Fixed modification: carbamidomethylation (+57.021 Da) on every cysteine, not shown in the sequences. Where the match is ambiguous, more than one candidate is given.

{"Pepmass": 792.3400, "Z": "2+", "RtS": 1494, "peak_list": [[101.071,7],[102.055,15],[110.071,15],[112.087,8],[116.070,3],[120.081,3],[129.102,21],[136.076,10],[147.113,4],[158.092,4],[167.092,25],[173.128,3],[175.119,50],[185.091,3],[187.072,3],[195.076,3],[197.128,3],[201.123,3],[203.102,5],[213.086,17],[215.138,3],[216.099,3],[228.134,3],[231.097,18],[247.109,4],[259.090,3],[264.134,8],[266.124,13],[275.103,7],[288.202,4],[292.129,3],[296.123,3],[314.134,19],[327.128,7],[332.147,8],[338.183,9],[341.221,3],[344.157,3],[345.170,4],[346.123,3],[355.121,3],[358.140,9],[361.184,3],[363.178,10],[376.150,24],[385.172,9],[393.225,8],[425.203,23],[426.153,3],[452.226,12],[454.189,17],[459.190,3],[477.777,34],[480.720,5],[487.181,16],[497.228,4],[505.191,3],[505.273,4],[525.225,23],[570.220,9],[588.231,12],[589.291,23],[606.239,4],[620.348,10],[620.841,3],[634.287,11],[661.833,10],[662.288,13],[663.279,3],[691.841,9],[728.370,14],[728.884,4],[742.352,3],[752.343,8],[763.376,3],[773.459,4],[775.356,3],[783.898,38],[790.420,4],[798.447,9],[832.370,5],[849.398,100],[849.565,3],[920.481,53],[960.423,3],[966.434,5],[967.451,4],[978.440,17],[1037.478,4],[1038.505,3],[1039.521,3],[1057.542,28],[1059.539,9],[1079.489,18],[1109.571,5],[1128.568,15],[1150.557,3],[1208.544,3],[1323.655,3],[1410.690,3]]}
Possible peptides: {"[-17.0265]-QYTETEPYHNYR": "99%"}
Modified residues: cyclisation to pyroglutamate on the N-terminus | Elemental formula: C71H94N18O24 | Theoretical neutral mass: 1582.6688 Da | Precursor mass error: -2.1 ppm | Share of listed intensity explained: 43% | Bonds covered: 10 of 11 | Source protein: Zinc finger CCCH domain-containing protein 18 (ZC3H18, Q86VM9) | Organism: Homo sapiens
Interpreted peaks:
175.119: y1
338.183: y2
452.226: y3
589.291: y4
752.343: y5
849.398: y6
425.203: y6 2+
978.440: y7
1079.489: y8
1208.544: y9
275.103: b2
376.150: b3
505.191: b4
606.239: b5
158.092: y1-NH3
832.370: y6-NH3
960.423: y7-H2O
480.720: y7-H2O 2+
358.140: b3-H2O
487.181: b4-H2O
588.231: b5-H2O
247.109: a2
314.134: internal TET-H2O
332.147: internal TET
101.071: immonium Q
102.055: immonium E
110.071: immonium H
112.087: immonium R-NH3
136.076: immonium Y

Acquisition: The biological material was derived from Homo sapiens. Conditions of this sample: run type: fraction series; strain: MHCC97H; material: cells; health: hepatocellular carcinoma; method: Q Exactive, data-dependent LC-MS/MS. Note that fragmentation was by HCD.